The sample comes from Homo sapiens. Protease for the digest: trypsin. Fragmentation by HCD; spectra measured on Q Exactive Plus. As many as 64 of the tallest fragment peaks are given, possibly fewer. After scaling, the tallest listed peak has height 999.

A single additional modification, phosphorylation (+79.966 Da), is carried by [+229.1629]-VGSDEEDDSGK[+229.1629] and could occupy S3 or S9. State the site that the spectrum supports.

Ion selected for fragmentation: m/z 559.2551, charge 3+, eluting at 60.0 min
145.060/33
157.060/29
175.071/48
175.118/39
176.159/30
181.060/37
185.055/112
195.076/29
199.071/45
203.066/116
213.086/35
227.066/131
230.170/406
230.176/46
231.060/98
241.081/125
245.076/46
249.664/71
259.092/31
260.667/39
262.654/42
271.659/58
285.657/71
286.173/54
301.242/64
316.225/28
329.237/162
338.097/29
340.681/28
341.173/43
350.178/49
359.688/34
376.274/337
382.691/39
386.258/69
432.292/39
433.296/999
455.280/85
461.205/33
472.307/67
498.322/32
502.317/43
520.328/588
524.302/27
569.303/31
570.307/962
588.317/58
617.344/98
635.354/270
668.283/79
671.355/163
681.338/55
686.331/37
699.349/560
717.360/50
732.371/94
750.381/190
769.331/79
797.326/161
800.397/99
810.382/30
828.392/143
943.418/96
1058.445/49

y3 at 520.328, y4 at 635.354 and y5 at 750.381 can be explained by S3 but not by S9. Site assignment: S3 ([+229.1629]-VGS[+79.9663]DEEDDSGK[+229.1629]).

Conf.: almost certain
Annotation:
145.060: int. SG
175.071: int. DS-CO
185.055: int. DS-H2O
203.066: int. DS
227.066: int. DE-H2O
230.170: tag ion
231.060: int. DD
241.081: int. EE-H2O
245.076: int. DE
259.092: int. EE
260.667: y3^2+
301.242: a1
329.237: b1
376.274: y1
386.258: b2
433.296: y2
455.280: b3-H3PO4
502.317: y3-H2O
520.328: y3
570.307: b4-H3PO4
617.344: y4-H2O
635.354: y4
668.283: b4
699.349: b5-H3PO4
732.371: y5-H2O
750.381: y5
769.331: a5
797.326: b5
828.392: b6-H3PO4
943.418: b7-H3PO4
1058.445: b8-H3PO4